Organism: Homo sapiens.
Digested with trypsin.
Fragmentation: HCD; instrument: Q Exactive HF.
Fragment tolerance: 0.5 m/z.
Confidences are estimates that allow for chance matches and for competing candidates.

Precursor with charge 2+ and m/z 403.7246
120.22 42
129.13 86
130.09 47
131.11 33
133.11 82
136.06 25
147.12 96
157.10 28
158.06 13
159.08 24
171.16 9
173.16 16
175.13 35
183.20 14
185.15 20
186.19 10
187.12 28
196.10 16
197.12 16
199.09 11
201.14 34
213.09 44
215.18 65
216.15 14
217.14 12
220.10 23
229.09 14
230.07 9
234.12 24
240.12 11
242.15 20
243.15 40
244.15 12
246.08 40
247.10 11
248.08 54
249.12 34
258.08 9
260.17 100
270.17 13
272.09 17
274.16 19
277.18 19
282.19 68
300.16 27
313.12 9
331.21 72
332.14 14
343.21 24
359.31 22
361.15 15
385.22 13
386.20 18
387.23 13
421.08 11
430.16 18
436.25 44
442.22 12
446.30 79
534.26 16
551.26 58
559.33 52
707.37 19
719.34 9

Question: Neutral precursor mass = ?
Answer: M = (m/z − 1.00728) × 2 = 805.435 Da.

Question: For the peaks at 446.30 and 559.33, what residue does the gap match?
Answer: For a gap of 113.03, the match is leucine or isoleucine (L/I), with residue mass 113.08.

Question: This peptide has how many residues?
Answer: 7 residues in total.

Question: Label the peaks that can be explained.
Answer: 129.13 y1-H2O; 147.12 y1; 220.10 a2; 242.15 y2-H2O; 248.08 b2; 260.17 y2; 343.21 b3-H2O; 359.31 y3; 361.15 b3; 430.16 b4-H2O; 446.30 y4; 559.33 y5; 719.34 y6

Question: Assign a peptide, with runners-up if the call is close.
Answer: SC[Carbamidomethyl]ISVLK, fairly high, 95%

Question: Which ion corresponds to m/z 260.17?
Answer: At m/z 260.17: y2, corresponding to the last 2 residues (LK), charge 1+.

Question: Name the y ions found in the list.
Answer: y1, y2, y3, y4, y5 and y6.

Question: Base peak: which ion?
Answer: What appears at m/z 260.17 is y2, namely the last 2 residues (LK), charge 1+.